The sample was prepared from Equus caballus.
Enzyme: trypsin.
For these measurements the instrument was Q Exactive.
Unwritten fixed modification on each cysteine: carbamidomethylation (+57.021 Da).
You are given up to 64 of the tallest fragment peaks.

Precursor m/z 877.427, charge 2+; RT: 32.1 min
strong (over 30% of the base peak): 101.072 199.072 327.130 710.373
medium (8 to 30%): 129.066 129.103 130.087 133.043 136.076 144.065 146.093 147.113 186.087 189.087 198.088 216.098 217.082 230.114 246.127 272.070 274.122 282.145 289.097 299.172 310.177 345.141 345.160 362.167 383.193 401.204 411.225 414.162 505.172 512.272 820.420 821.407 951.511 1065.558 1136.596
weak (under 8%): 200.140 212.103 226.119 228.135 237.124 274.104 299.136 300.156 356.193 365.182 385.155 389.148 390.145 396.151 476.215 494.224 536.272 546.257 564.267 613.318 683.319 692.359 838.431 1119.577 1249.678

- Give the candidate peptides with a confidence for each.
  DTQCLANLQPTTTYK, very high

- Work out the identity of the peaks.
  101.072 is imm(Q), 129.103 is y1-H2O, 130.087 is y1-NH3, 133.043 is imm(C(cam)), 136.076 is imm(Y), 147.113 is y1, 186.087 is internal AN, 189.087 is a2, 199.072 is b2-H2O, 200.140 is internal NL-CO, 212.103 is internal TQ-H2O, 217.082 is b2, 226.119 is internal QP, 228.135 is internal NL, 230.114 is internal TQ, 246.127 is internal CL-CO, 274.122 is internal CL, 282.145 is internal PTT-H2O, 289.097 is internal QC, 299.172 is internal LAN, 300.156 is internal PTT, 310.177 is y2, 327.130 is b3-H2O, 345.141 is b3, 345.160 is internal CLA, 356.193 is internal NLQ, 390.145 is internal TQC, 401.204 is internal PTTT, 411.225 is y3, 505.172 is b4, 512.272 is y4, 564.267 is internal PTTTY, 613.318 is y5, 692.359 is y6-H2O, 710.373 is y6, 820.420 is y7-H2O, 821.407 is y7-NH3, 838.431 is y7, 951.511 is y8, 1065.558 is y9, 1119.577 is y10-NH3, 1136.596 is y10, 1249.678 is y11

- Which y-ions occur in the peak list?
  y1, y2, y3, y4, y5, y6, y7, y8, y9, y10 and y11.

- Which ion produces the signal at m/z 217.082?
  The ion at m/z 217.082 is b2, corresponding to the first 2 residues (DT), charge 1+.

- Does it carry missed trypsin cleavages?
  None were missed.

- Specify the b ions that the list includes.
  b2, b3 and b4.